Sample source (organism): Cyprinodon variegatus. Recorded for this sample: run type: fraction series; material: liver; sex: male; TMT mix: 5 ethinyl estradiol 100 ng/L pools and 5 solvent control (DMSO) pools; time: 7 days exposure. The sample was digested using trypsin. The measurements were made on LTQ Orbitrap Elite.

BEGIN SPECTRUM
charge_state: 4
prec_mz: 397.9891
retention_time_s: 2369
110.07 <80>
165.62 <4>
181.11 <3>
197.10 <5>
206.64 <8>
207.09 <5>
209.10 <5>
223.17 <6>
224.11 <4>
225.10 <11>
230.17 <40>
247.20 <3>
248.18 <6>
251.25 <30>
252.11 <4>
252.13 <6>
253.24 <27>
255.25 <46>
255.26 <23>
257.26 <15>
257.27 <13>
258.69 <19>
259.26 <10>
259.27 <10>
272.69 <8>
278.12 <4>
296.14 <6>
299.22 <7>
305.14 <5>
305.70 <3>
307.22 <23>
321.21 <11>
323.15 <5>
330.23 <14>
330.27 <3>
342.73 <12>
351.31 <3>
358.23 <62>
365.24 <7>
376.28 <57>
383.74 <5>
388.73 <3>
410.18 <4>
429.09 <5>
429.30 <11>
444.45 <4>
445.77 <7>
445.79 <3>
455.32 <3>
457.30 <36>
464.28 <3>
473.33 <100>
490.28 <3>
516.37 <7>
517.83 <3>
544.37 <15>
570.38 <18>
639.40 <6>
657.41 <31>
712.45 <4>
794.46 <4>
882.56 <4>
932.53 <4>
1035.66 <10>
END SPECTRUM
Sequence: (+229.16)-QVLSHANHPK(+229.16)
Posterior probability: 99%
Formula: C65[13C]8H119N19[15N]2O18
Matched intensity: 58%
Cleavages seen: 7 of 9
Source protein: ELMO/CED-12 domain containing 2 (A0A3Q2FFD6)
Protein positions: 191-200
Protein's organism: Cyprinodon variegatus
Observed mass: 1587.927 Da
Order taken from the database: H5-N7
Fragment matches: 110.07 [immonium H], 181.11 [int HA-CO], 197.10 [int SH-CO], 207.09 [int SH-H2O], 209.10 [int HA], 224.11 [int NH-CO], 225.10 [int SH], 230.17 [cleaved tag], 252.11 [int NH], 278.12 [int SHA-H2O], 296.14 [int SHA], 305.70 [y3^2], 323.15 [int HAN], 330.23 [a1], 358.23 [b1], 376.28 [y1], 388.73 [b5-H2O^2], 410.18 [int SHAN], 429.30 [a2], 455.32 [y2-H2O], 457.30 [b2], 473.33 [y2], 490.28 [b7^2], 570.38 [b3], 639.40 [b4-H2O], 657.41 [b4], 932.53 [y6]